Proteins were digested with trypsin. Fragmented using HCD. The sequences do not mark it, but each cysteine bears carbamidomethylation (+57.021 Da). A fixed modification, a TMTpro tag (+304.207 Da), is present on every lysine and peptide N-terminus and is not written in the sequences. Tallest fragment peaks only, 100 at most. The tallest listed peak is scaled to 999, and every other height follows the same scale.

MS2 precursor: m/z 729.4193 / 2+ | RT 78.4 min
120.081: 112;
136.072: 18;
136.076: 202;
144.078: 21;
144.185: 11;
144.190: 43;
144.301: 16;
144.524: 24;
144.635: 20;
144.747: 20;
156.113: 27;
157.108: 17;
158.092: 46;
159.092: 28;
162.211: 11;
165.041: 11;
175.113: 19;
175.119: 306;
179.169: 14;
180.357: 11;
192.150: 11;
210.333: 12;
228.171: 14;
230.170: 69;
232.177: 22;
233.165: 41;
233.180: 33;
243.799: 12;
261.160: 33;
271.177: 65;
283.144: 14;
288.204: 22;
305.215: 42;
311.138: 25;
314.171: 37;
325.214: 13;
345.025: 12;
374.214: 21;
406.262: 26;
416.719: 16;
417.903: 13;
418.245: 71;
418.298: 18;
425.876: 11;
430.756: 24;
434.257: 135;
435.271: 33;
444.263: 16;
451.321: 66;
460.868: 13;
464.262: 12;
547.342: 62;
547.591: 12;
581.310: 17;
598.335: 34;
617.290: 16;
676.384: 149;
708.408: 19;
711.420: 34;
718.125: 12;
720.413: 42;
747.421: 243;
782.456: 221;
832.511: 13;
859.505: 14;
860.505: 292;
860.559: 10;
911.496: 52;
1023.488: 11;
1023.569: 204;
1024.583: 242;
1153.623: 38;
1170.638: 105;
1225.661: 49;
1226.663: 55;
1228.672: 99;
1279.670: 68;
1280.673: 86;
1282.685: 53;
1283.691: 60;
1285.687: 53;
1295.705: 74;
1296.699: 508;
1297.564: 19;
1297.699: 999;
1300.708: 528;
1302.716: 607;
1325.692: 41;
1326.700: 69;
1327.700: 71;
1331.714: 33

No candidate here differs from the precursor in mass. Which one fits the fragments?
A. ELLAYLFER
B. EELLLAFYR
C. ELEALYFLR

C

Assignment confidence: 99%
Identified fragments:
m/z 120.081: Imm-F
m/z 136.076: Imm-Y
m/z 157.108: y1-18
m/z 158.092: y1-17
m/z 175.119: y1
m/z 271.177: y2-17
m/z 288.204: y2
m/z 305.215: intact tag
m/z 314.171: int. LEA
m/z 406.262: a1
m/z 418.245: y3-17
m/z 434.257: b1
m/z 435.271: y3
m/z 547.342: b2
m/z 581.310: y4-17
m/z 598.335: y4
m/z 676.384: b3
m/z 711.420: y5
m/z 720.413: precursor-18^2
m/z 747.421: b4
m/z 782.456: y6
m/z 832.511: a5
m/z 860.505: b5
m/z 911.496: y7
m/z 1023.569: b6
m/z 1024.583: y8
m/z 1170.638: b7